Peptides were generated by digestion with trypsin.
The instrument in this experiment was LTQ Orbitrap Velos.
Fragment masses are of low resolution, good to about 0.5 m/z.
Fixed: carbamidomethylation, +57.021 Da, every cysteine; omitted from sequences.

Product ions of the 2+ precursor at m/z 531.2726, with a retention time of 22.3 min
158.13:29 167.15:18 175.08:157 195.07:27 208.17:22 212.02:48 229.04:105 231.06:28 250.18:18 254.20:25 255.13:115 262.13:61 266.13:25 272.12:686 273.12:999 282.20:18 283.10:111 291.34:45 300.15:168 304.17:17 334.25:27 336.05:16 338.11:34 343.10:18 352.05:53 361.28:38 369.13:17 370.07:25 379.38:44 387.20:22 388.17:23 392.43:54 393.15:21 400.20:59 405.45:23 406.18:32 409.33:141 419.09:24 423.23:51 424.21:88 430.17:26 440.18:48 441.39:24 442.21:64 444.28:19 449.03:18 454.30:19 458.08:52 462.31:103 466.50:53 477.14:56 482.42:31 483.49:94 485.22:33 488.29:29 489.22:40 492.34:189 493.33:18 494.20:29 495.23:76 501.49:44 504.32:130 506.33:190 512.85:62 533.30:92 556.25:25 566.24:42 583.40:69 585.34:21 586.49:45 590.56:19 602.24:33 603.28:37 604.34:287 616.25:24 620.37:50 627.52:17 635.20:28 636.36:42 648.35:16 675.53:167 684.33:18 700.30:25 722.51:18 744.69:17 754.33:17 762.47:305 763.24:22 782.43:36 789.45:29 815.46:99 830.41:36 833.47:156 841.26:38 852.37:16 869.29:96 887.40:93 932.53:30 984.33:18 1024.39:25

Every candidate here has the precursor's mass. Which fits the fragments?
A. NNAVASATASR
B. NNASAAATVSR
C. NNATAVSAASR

Select B (NNASAAATVSR). Number of matched b and y ions: 7 for A, 15 for B and 8 for C.

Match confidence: 0.99
Identified fragments: 158.13 -> y1-NH3+, 175.08 -> y1+, 212.02 -> b2-NH3+, 229.04 -> b2+, 262.13 -> y2+, 272.12 -> a3+, 283.10 -> b3-NH3+, 300.15 -> b3+, 361.28 -> y3+, 370.07 -> b4-NH3+, 387.20 -> b4+, 430.17 -> a5+, 440.18 -> b5-H2O+, 462.31 -> y4+, 533.30 -> y5+, 604.34 -> y6+, 675.53 -> y7+, 762.47 -> y8+, 782.43 -> b9-H2O+, 815.46 -> y9-H2O+, 833.47 -> y9+, 887.40 -> b10+